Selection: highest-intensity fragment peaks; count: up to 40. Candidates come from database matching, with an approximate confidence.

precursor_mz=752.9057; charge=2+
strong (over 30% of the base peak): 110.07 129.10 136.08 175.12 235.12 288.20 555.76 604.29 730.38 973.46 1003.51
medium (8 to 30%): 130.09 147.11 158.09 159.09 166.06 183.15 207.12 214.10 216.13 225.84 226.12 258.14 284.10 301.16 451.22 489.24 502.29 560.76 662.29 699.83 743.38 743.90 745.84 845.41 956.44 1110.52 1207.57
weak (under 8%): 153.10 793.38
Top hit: KSASKPIGFEGDLR, 90%
Mods: none
Formula: C66H109N19O21
Mass error: -5.1 ppm
Share of listed intensity explained: 23%
Explained peaks: 175.12: y1, 288.20: y2, 793.38: y7, 1003.51: y9, 216.13: b2, 502.29: b5, 158.09: y1-17, 743.90: precursor-18^2

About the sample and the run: organism=Homo sapiens. Sample conditions: strain: Expi293F; material: purified recombinant PBAF complex bound to acetylated nucleosome; treatment: DSS cross-linking with ADP-BeF3. Enzyme used for proteolysis: trypsin. Fragmentation was carried out by HCD, with Q Exactive as the instrument.